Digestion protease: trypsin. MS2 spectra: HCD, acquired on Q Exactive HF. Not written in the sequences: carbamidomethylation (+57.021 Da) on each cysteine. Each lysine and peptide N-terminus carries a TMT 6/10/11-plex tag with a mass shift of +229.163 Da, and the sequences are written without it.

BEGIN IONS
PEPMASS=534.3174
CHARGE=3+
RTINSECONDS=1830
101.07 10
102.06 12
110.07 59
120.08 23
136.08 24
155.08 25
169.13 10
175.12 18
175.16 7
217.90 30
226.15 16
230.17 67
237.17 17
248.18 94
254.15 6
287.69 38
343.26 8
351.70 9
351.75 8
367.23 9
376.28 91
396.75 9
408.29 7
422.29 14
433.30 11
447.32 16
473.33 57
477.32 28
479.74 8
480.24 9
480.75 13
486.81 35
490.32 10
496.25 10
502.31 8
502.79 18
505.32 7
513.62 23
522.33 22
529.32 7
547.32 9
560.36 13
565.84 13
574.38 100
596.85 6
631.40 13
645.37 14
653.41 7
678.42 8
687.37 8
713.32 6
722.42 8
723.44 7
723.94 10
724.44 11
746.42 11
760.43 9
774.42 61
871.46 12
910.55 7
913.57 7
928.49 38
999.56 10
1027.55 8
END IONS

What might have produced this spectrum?
TIGSGEPGVPTK, confident

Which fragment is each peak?
| m/z | ion |
|---|---|
| 574.38 | y3 |
| 376.28 | y1 |
| 230.17 | whole tag |
| 774.42 | b6 |
| 473.33 | a3 |
| 287.69 | y3(2+) |
| 928.49 | b8 |
| 477.32 | y2 |
| 645.37 | b5 |
| 102.06 | immonium E |
| 746.42 | a6 |
| 999.56 | a9 |
| 1027.55 | b9 |
| 254.15 | PGV internal |

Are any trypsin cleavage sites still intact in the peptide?
None present.

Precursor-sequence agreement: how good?
m/z calculated: 534.3152. Resulting error: +4.1 ppm.

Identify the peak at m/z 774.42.
m/z 774.42: b6, the first 6 residues (TIGSGE), charge 1+.

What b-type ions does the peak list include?
b5, b6, b8 and b9.